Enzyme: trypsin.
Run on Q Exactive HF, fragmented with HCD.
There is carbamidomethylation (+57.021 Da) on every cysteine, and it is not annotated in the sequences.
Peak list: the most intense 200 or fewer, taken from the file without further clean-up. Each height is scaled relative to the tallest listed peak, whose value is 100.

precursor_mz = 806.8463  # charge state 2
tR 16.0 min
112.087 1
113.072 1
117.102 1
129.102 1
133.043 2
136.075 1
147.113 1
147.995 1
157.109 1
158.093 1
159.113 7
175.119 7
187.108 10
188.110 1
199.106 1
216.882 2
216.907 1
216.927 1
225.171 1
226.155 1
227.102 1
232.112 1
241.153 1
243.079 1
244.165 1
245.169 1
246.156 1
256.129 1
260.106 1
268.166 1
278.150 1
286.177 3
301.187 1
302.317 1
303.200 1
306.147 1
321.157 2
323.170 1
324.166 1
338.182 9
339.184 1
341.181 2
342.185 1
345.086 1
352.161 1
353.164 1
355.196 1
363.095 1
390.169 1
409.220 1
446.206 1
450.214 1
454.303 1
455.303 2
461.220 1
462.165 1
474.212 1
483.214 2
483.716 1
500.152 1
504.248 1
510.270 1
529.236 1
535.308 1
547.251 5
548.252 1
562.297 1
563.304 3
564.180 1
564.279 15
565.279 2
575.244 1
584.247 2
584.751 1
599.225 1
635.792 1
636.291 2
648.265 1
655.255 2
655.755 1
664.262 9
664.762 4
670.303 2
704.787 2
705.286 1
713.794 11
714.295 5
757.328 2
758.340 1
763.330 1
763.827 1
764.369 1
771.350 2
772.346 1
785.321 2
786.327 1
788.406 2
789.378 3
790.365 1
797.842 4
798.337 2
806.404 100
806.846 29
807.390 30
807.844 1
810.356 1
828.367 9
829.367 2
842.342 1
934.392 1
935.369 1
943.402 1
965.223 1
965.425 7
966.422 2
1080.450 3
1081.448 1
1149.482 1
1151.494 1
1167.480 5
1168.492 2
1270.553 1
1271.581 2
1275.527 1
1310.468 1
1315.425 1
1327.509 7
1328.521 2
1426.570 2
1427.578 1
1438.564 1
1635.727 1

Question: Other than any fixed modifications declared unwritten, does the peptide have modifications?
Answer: No, none to report.

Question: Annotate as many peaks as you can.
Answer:
y1: 175.119
y2: 338.182
y3: 409.220
y4: 510.270
y5: 670.303
y6: 771.350
y7: 828.367
y8: 965.425
y8^2: 483.214
y9: 1080.450
y10: 1167.480
y10^2: 584.247
y11: 1327.509
y11^2: 664.262
y12: 1426.570
y12^2: 713.794
y13^2: 763.330
b2: 187.108
b3: 286.177
b4: 446.206
b6: 648.265
b7: 785.321
b8: 842.342
b9: 943.402
b12: 1275.527
b13: 1438.564
y1-18: 157.109
y1-17: 158.093
y2-17: 321.157
y7-18: 810.356
y8-18^2: 474.212
y10-18: 1149.482
y10-18^2: 575.244
y11-18^2: 655.255
y12-18^2: 704.787
b3-18: 268.166
a2: 159.113
a7: 757.328
precursor-18^2: 797.842
precursor^2: 806.846
int. VC-28: 232.112
int. VC: 260.106
int. CSD-18: 345.086
int. CSD: 363.095
int. VCSD: 462.165
immonium R-17: 112.087
immonium C(cam): 133.043
immonium Y: 136.075
b2 13C: 188.110
y2 13C: 339.184
y8^2 13C: 483.716
y10^2 13C: 584.751
y11-18^2 13C: 655.755
y11^2 13C: 664.762
y12-18^2 13C: 705.286
y12^2 13C: 714.295
y13^2 13C: 763.827
y6 13C: 772.346
b7 13C: 786.327
precursor-18^2 13C: 798.337
y7 13C: 829.367
y8 13C: 966.422
y9 13C: 1081.448
y10 13C: 1168.492
y11 13C: 1328.521
y12 13C: 1427.578

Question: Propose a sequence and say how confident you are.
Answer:
1. SVVCSDHGTCTAYR (confidence 99%)